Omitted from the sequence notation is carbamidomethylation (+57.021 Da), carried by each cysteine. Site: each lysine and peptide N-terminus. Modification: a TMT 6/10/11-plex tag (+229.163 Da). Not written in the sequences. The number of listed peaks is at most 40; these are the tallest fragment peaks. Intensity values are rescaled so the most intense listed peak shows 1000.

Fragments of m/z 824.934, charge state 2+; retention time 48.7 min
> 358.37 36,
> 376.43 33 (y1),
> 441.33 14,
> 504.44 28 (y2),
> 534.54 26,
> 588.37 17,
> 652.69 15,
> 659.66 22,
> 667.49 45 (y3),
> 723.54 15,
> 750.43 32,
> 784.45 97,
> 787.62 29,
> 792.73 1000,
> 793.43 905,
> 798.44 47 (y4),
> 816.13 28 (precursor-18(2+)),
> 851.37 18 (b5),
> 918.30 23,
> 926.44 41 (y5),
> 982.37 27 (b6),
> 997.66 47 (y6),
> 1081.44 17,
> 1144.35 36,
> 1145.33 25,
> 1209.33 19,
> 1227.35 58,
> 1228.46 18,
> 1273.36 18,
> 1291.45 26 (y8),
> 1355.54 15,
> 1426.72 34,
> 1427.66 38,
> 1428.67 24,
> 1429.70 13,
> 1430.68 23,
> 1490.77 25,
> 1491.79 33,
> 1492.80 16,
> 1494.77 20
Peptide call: QM[Oxidation]FAQMYQK
Reliability: probable
Modifications: oxidation on M2 | Theoretical neutral mass: 1647.8519 Da | Share of listed intensity explained: 11% | Bonds covered: 7 of 8 | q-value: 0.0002 | Residues the ladder does not order: M2-F3

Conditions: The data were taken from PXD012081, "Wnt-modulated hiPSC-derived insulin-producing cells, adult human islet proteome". The sample comes from Homo sapiens. Experimental condition: run type: fraction series; material: hiPSC-derived pancreatic endocrine cells and adult pancreatic islets (mixed in TMT pool); extract: basic pH reversed-phase peptide fraction. Protease used: trypsin. For these measurements the instrument was Orbitrap Fusion and fragmentation was done by CID. Fragment masses are of low resolution, good to about 0.5 m/z.